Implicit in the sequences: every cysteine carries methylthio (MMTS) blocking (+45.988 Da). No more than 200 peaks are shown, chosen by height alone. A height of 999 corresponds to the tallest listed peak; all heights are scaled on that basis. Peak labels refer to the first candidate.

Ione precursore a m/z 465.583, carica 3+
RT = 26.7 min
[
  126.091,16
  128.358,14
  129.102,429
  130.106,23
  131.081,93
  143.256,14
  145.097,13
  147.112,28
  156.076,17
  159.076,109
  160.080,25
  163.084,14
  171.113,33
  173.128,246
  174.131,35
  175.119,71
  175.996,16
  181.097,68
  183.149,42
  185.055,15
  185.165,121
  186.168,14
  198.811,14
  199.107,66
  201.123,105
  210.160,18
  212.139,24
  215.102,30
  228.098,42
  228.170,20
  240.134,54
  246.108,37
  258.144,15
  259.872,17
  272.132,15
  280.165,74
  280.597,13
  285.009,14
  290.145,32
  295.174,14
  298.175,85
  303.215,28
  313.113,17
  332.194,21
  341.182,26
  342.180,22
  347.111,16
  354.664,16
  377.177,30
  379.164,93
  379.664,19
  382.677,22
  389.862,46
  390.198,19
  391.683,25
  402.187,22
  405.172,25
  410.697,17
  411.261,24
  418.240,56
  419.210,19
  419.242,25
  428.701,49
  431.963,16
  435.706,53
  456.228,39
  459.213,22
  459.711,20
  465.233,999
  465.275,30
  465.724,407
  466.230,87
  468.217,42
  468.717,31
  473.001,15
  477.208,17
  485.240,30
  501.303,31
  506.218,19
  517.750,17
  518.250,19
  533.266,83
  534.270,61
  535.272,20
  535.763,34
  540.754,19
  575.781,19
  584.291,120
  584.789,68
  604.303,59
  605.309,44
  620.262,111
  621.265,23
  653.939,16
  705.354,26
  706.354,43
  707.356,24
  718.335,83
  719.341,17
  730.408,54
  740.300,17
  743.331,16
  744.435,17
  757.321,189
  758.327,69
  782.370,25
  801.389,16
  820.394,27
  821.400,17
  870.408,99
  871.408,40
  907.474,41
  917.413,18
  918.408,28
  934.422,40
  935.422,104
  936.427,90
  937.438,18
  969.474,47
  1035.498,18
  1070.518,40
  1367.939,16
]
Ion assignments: 757.321 (y6) | 584.291 (y10 2+) | 620.262 (y5) | 870.408 (y7) | 379.164 (y6 2+) | 298.175 (int(VPT)) | 280.165 (int(VPT-H2O)) | 175.119 (y1) | 758.327 (y6 isotope) | 584.789 (y10 2+ isotope) | 435.706 (y7 2+) | 969.474 (y8) | 389.862 (y10 3+) | 1070.518 (y9) | 871.408 (y7 isotope) | 535.763 (y9 2+) | 290.145 (y2) | 377.177 (y3) | 485.240 (y8 2+) | 411.261 (int(PTVL)) | 621.265 (y5 isotope) | 228.170 (b2) | 390.198 (y10 3+ isotope) | 379.664 (y6 2+ isotope) | 506.218 (y4) | 575.781 (y10-NH3 2+) | 210.160 (b2-H2O) | 740.300 (y6-NH3) | 272.132 (y2-H2O)
Plausible peptides:
#1 KVPTVLHNESDR [confident]
Elemental formula: C59H99N19O20 | Calculated monoisotopic mass: 1393.7314 Da | Intensity explained: 23% | Cleavages seen: 10 of 11 | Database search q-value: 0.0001 | Species: Marchantia polymorpha | Neutral mass: 1393.727 Da

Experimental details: Taxonomy: Marchantia polymorpha. Proteins were digested with trypsin. Data were collected with HCD fragmentation on Orbitrap Exploris 480.